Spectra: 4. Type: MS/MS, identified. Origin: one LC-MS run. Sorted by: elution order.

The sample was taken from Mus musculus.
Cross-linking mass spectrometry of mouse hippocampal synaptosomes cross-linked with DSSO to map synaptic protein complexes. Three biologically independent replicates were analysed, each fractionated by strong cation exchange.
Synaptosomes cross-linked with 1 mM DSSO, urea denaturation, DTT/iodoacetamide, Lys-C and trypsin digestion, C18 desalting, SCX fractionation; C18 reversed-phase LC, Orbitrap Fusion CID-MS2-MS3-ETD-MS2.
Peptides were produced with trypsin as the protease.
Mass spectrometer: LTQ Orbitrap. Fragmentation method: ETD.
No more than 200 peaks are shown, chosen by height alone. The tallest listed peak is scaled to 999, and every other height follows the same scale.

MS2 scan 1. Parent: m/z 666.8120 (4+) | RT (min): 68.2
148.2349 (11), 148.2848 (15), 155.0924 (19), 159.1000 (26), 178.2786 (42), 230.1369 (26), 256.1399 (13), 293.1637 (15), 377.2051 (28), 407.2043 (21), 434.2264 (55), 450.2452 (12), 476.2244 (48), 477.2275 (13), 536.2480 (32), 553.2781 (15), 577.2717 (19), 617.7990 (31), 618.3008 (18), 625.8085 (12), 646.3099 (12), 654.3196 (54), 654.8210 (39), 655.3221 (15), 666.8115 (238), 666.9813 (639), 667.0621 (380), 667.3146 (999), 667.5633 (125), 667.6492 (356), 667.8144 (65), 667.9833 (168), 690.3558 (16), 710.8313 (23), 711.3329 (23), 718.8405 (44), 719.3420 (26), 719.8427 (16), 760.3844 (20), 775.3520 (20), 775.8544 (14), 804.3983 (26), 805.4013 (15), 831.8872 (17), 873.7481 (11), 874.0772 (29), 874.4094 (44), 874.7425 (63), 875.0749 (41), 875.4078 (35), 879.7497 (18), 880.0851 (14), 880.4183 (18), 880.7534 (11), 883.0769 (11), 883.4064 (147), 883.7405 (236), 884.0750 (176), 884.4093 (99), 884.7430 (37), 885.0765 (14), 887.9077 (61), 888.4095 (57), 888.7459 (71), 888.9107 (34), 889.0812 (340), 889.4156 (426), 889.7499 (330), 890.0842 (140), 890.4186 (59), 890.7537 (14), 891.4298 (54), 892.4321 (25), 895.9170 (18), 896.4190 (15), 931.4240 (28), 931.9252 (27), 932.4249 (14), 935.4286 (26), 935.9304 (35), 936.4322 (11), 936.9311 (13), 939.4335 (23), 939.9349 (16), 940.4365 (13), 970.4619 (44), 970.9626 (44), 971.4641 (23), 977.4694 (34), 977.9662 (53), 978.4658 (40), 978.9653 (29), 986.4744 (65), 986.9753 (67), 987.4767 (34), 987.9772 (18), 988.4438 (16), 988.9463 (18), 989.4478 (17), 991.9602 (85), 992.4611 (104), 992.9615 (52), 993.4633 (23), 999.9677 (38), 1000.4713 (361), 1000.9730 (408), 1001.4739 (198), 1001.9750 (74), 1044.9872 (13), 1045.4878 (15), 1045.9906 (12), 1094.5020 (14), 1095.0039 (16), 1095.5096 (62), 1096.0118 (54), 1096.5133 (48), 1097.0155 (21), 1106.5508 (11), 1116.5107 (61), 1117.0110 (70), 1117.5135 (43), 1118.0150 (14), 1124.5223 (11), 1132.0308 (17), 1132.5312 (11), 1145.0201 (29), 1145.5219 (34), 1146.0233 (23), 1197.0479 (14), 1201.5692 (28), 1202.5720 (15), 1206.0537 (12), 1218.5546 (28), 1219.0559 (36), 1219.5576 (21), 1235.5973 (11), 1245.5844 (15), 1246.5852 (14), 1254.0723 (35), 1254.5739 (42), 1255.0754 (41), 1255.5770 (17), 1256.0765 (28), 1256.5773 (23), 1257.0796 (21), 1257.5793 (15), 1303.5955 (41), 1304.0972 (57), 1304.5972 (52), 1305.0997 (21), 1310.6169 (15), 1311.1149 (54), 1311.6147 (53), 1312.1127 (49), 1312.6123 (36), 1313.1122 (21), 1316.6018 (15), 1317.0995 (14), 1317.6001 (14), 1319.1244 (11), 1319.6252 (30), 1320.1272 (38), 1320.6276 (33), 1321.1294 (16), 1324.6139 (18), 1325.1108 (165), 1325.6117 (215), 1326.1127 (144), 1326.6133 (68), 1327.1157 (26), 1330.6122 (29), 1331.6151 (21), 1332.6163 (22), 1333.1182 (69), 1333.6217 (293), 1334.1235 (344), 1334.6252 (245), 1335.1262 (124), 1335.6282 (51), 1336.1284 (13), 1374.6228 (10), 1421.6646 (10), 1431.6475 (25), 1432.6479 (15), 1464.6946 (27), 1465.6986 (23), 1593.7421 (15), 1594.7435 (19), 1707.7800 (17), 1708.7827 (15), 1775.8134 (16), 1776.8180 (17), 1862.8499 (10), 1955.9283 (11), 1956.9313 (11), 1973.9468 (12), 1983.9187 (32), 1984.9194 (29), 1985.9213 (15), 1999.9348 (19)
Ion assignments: 155.0924 -> c1; 159.1000 -> z1; 230.1369 -> z2; 256.1399 -> c2; 377.2051 -> z3; 434.2264 -> z4; 450.2452 -> y4; 476.2244 -> c4; 477.2275 -> c4 iso1; 553.2781 -> z10^2; 577.2717 -> c5; 617.7990 -> z11^2; 618.3008 -> z11^2 iso1; 646.3099 -> z12^2; 666.8115 -> parent^4; 667.0621 -> parent^4 iso1; 667.3146 -> parent^4 iso2; 667.5633 -> parent^4 iso3; 690.3558 -> c6; 710.8313 -> z13^2; 711.3329 -> z13^2 iso1; 775.3520 -> z14^2; 775.8544 -> z14^2 iso1; 804.3983 -> c7; 805.4013 -> c7 iso1; 888.7459 -> parent^3; 890.4186 -> c8-H; 891.4298 -> c8-H iso1; 892.4321 -> c8-H iso2; 931.4240 -> z17^2; 931.9252 -> z17^2 iso1; 932.4249 -> z17^2 iso2; 988.4438 -> z18^2; 988.9463 -> z18^2 iso1; 989.4478 -> z18^2 iso2; 1044.9872 -> z19^2; 1045.4878 -> z19^2 iso1; 1045.9906 -> z19^2 iso2; 1095.5096 -> z20^2; 1096.0118 -> z20^2 iso1; 1096.5133 -> z20^2 iso2; 1097.0155 -> z20^2 iso3; 1106.5508 -> z10+H; 1116.5107 -> c20^2; 1117.0110 -> c20^2 iso1; 1117.5135 -> c20^2 iso2; 1118.0150 -> c20^2 iso3; 1145.0201 -> c21^2; 1145.5219 -> c21^2 iso1; 1146.0233 -> c21^2 iso2; 1218.5546 -> c22^2; 1219.0559 -> c22^2 iso1; 1219.5576 -> c22^2 iso2; 1235.5973 -> z11+H; 1245.5844 -> c11; 1246.5852 -> c11 iso1; 1254.0723 -> c23^2; 1254.5739 -> c23^2 iso1; 1255.0754 -> c23^2 iso2; 1255.5770 -> c23^2 iso3; 1332.6163 -> parent^2; 1374.6228 -> c12; 1421.6646 -> z13+H; 1431.6475 -> c13; 1432.6479 -> c13 iso1; 1775.8134 -> z16+H; 1776.8180 -> z16+H iso1; 1862.8499 -> z17+H
Possible identities:
1. HTYGTINSQPEEGEEESGLRGFAR	0.99
Precursor mass error: -0.9 ppm
Intensity explained: 28%
Residues whose order the peaks leave open: Y3-G4, S8-P10, E15-R20

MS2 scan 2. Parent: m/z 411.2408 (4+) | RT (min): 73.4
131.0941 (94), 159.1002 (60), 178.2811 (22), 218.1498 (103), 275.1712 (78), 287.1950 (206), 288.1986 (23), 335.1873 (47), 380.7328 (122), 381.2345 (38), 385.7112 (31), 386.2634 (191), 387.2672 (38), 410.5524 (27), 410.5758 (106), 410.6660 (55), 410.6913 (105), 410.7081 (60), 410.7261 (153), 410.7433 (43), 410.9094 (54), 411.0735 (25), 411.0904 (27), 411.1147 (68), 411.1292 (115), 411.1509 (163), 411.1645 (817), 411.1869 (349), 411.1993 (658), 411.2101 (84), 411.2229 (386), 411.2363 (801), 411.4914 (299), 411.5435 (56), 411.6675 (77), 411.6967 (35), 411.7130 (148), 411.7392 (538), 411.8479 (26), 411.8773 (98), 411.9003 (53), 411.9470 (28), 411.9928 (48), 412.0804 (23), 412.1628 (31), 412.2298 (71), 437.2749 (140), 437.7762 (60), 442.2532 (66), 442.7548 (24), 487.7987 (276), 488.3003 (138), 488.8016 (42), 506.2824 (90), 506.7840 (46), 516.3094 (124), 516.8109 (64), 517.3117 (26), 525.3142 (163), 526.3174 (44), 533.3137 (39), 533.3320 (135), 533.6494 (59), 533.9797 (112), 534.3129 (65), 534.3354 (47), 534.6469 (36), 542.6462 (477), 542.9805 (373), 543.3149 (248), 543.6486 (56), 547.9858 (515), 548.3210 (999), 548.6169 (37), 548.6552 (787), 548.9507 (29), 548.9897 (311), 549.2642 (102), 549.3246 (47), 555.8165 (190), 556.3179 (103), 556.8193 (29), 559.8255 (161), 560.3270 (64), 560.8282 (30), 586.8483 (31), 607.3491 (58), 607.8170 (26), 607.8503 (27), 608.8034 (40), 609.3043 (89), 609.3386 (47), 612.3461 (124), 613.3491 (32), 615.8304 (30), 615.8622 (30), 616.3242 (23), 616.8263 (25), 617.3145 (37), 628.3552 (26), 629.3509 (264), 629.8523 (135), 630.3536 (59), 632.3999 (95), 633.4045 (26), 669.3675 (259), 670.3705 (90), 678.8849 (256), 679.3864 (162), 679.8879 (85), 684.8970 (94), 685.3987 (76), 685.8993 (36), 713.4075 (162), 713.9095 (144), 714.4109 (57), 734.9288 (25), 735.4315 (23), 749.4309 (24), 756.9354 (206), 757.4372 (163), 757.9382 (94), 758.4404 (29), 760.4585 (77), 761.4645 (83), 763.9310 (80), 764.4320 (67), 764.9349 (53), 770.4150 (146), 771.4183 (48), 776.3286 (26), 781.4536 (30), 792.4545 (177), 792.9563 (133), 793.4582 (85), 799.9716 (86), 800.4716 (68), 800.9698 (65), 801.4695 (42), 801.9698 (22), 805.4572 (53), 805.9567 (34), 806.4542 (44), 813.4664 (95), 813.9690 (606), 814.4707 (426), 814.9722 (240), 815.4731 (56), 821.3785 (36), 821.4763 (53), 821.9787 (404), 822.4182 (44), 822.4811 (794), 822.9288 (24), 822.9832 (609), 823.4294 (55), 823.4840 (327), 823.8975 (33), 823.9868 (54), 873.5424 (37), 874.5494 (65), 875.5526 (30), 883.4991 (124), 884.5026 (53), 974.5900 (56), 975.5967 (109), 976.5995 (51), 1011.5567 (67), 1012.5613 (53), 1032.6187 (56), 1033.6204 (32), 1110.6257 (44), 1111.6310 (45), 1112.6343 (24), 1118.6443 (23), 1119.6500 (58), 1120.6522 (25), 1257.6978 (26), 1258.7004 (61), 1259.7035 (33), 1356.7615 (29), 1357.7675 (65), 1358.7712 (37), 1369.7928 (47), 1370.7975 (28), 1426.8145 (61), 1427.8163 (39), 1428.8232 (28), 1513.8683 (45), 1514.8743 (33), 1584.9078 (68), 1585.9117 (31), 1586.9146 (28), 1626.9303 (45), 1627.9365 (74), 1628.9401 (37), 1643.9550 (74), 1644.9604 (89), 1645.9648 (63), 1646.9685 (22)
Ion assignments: 131.0941 -> z1; 218.1498 -> c2; 275.1712 -> c3; 287.1950 -> z2; 288.1986 -> z2 iso1; 335.1873 -> c7^2; 380.7328 -> z6^2; 381.2345 -> z6^2 iso1; 385.7112 -> c8^2; 386.2634 -> z3; 387.2672 -> z3 iso1; 437.2749 -> z7^2; 437.7762 -> z7^2 iso1; 442.2532 -> c9^2; 442.7548 -> c9^2 iso1; 487.7987 -> z8^2; 488.3003 -> z8^2 iso1; 488.8016 -> z8^2 iso2; 506.2824 -> c10^2; 506.7840 -> c10^2 iso1; 516.3094 -> z9^2; 516.8109 -> z9^2 iso1; 517.3117 -> z9^2 iso2; 525.3142 -> c5; 526.3174 -> c5 iso1; 534.3354 -> z4+H; 547.9858 -> parent^3; 548.3210 -> parent^3 iso1; 548.6552 -> parent^3 iso2; 548.9897 -> parent^3 iso3; 555.8165 -> c11^2; 556.3179 -> c11^2 iso1; 556.8193 -> c11^2 iso2; 559.8255 -> z10^2; 560.3270 -> z10^2 iso1; 560.8282 -> z10^2 iso2; 612.3461 -> c6; 613.3491 -> c6 iso1; 628.3552 -> z11^2; 629.3509 -> c12^2; 629.8523 -> c12^2 iso1; 630.3536 -> c12^2 iso2; 632.3999 -> z5; 633.4045 -> z5+H; 669.3675 -> c7; 670.3705 -> c7 iso1; 678.8849 -> c13^2; 679.3864 -> c13^2 iso1; 679.8879 -> c13^2 iso2; 684.8970 -> z12^2; 685.3987 -> z12^2 iso1; 685.8993 -> z12^2 iso2; 713.4075 -> z13^2; 713.9095 -> z13^2 iso1; 714.4109 -> z13^2 iso2; 756.9354 -> c14^2; 757.4372 -> c14^2 iso1; 757.9382 -> c14^2 iso2; 758.4404 -> c14^2 iso3; 760.4585 -> z6; 761.4645 -> z6+H; 763.9310 -> z14^2; 764.4320 -> z14^2 iso1; 764.9349 -> z14^2 iso2; 770.4150 -> c8; 771.4183 -> c8 iso1; 821.4763 -> parent^2; 873.5424 -> z7; 874.5494 -> z7+H; 875.5526 -> z7+H iso1; 883.4991 -> c9; 884.5026 -> c9 iso1; 974.5900 -> z8; 975.5967 -> z8+H; 976.5995 -> z8+H iso1; 1011.5567 -> c10; 1012.5613 -> c10 iso1; 1032.6187 -> z9+H; 1033.6204 -> z9+H iso1; 1110.6257 -> c11; 1111.6310 -> c11 iso1; 1112.6343 -> c11 iso2; 1118.6443 -> z10; 1119.6500 -> z10+H; 1120.6522 -> z10+H iso1; 1257.6978 -> c12; 1356.7615 -> c13; 1369.7928 -> z12+H; 1370.7975 -> z12+H iso1; 1426.8145 -> z13+H; 1427.8163 -> z13+H iso1; 1428.8232 -> z13+H iso2
Possible identities:
1. VTGLHSGTLQVFVRK	0.99
Precursor mass error: -1.3 ppm
Intensity explained: 42%
Residues whose order the peaks leave open: none

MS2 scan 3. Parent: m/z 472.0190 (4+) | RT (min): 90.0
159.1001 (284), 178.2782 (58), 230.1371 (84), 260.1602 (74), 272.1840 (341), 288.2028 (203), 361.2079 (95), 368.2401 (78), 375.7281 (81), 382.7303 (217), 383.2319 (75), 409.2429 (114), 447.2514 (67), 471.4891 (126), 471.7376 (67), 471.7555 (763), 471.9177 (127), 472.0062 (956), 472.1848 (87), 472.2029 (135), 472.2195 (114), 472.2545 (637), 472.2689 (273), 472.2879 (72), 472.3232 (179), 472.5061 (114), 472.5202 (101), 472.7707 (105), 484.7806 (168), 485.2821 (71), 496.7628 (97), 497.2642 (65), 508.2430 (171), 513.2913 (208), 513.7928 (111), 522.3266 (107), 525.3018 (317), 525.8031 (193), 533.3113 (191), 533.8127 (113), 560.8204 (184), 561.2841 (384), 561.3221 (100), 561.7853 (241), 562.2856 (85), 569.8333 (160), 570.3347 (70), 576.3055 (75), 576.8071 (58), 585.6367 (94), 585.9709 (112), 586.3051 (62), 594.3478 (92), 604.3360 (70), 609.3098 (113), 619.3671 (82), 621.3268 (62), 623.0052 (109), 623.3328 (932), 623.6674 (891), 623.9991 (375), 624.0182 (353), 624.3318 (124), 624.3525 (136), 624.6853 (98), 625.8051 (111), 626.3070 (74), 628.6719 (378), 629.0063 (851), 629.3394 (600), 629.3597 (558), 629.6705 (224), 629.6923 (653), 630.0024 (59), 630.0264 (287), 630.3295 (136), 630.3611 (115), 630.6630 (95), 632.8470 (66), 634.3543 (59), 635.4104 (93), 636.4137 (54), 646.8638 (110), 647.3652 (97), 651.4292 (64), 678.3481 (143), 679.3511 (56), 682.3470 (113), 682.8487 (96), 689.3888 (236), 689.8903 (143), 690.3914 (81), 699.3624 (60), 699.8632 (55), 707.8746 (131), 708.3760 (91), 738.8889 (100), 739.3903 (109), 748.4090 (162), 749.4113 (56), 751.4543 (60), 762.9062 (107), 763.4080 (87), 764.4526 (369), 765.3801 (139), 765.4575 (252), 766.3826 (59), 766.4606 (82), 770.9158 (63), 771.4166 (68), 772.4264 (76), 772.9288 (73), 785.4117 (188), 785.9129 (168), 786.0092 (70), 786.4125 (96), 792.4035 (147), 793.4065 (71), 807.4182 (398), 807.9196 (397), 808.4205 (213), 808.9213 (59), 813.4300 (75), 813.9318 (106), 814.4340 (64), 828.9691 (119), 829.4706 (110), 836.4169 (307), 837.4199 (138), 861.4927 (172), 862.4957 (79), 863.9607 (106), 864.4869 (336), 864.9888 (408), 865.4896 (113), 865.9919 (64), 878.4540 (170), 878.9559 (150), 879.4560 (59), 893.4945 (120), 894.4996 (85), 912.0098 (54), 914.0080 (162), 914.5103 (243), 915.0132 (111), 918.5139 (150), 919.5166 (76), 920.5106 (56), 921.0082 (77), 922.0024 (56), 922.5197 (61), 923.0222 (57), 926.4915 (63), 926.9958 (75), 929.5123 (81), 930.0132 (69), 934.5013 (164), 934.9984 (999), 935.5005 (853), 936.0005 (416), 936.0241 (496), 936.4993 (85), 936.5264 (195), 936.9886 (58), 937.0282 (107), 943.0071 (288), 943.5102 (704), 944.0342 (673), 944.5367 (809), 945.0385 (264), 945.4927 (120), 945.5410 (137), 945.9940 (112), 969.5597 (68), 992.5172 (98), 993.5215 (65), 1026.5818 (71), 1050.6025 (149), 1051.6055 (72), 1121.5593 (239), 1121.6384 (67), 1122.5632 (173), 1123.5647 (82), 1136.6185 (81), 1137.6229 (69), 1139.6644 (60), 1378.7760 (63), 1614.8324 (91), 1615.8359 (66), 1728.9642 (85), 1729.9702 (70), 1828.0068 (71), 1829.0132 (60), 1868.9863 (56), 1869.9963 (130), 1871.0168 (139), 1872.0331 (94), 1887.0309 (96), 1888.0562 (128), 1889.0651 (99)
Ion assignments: 159.1001 -> z1; 230.1371 -> z2; 375.7281 -> z6^2; 594.3478 -> z5; 646.8638 -> c12^2; 647.3652 -> c12^2 iso1; 828.9691 -> c15^2; 829.4706 -> c15^2 iso1; 864.4869 -> c16^2; 864.9888 -> c16^2 iso1; 865.4896 -> c16^2 iso2; 865.9919 -> c16^2 iso3; 1136.6185 -> c11; 1137.6229 -> c11 iso1
Possible identities:
1. GGFTLTGQPIFRKVHAR	0.85
2. other	0.15
Precursor mass error: -0.7 ppm
Intensity explained: 6%
Residues whose order the peaks leave open: G1-F11, K13-H15

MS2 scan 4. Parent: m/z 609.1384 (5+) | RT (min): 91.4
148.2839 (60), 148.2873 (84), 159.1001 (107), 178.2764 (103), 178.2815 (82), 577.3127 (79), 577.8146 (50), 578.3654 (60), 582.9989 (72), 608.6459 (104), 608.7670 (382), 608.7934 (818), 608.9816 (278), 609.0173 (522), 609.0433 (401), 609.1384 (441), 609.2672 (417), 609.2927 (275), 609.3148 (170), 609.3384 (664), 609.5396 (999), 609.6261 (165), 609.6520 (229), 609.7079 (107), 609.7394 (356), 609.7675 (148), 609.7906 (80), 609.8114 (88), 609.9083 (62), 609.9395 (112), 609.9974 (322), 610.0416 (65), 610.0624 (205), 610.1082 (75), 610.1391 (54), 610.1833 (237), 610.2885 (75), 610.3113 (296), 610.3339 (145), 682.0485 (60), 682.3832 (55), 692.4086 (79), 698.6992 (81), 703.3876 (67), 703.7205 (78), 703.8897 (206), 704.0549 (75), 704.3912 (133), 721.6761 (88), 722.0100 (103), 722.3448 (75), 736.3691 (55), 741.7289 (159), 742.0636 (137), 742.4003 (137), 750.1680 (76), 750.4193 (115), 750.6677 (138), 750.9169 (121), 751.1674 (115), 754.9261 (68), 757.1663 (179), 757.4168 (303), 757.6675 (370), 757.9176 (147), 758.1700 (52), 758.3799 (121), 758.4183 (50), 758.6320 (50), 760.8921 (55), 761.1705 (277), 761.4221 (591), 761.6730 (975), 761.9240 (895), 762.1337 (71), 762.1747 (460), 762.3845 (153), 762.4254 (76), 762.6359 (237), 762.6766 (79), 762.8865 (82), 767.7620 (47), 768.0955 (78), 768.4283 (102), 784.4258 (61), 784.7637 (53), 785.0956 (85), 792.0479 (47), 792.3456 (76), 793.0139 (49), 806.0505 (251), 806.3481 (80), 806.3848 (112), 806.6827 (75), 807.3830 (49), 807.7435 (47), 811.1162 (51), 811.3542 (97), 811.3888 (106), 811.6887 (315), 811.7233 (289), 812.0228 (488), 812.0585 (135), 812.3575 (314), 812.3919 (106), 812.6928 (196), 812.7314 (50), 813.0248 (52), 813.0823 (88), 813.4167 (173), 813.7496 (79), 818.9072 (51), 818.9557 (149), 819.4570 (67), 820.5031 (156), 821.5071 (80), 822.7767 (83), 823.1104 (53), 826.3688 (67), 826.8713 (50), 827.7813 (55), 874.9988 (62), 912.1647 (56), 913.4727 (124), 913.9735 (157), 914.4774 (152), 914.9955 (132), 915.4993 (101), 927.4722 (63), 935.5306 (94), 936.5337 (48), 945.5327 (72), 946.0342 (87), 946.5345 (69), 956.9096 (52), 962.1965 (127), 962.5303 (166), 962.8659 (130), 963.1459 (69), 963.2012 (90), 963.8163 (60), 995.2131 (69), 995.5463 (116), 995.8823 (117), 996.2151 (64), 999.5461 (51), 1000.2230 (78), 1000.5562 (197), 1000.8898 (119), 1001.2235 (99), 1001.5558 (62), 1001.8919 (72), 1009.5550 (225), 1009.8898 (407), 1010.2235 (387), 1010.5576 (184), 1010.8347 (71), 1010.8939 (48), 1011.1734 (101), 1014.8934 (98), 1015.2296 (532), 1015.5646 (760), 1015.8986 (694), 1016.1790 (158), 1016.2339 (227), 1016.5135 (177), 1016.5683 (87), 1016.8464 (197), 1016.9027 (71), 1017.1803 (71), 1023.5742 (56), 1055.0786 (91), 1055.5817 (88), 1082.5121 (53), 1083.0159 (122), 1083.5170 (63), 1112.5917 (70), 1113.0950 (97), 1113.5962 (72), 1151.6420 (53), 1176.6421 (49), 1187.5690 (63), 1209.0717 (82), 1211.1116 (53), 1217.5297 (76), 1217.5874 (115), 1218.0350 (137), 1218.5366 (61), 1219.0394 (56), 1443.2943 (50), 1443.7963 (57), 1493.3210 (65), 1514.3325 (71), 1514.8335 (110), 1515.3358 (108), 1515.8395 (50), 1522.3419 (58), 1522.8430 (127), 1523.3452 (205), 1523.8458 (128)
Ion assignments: 159.1001 -> z1; 577.3127 -> z11^2; 577.8146 -> z11^2 iso1; 578.3654 -> c6; 582.9989 -> z16^3; 609.1384 -> parent^5; 682.0485 -> c19^3; 682.3832 -> c19^3 iso1; 692.4086 -> c7; 703.3876 -> z19^3; 703.7205 -> z19^3 iso1; 703.8897 -> z13^2; 704.0549 -> z19^3 iso2; 704.3912 -> z19^3 iso3; 741.7289 -> z20^3; 742.0636 -> z20^3 iso1; 742.4003 -> z20^3 iso2; 761.1705 -> parent^4; 761.4221 -> parent^4 iso1; 761.6730 -> parent^4 iso2; 761.9240 -> parent^4 iso3; 767.7620 -> c22^3; 768.0955 -> c22^3 iso1; 768.4283 -> c22^3 iso2; 784.4258 -> z21^3; 784.7637 -> z21^3 iso1; 785.0956 -> z21^3 iso2; 818.9557 -> c15^2; 819.4570 -> c15^2 iso1; 820.5031 -> c8; 821.5071 -> c8 iso1; 935.5306 -> c9; 936.5337 -> c9 iso1; 945.5327 -> c17^2; 946.0342 -> c17^2 iso1; 946.5345 -> c17^2 iso2; 962.1965 -> c27^3; 962.5303 -> c27^3 iso1; 962.8659 -> c27^3 iso2; 963.2012 -> c27^3 iso3; 1000.5562 -> z9+H; 1001.5558 -> z9+H iso1; 1015.5646 -> y9
Possible identities:
1. VPPAPVNKDDFVLVQRPGPGLSQEAVRR	0.90
Precursor mass error: -0.5 ppm
Intensity explained: 24%
Residues whose order the peaks leave open: V1-V6, D10-V12, L13-Q15, R16-P17, G18-P19, G20-S22, Q23-R27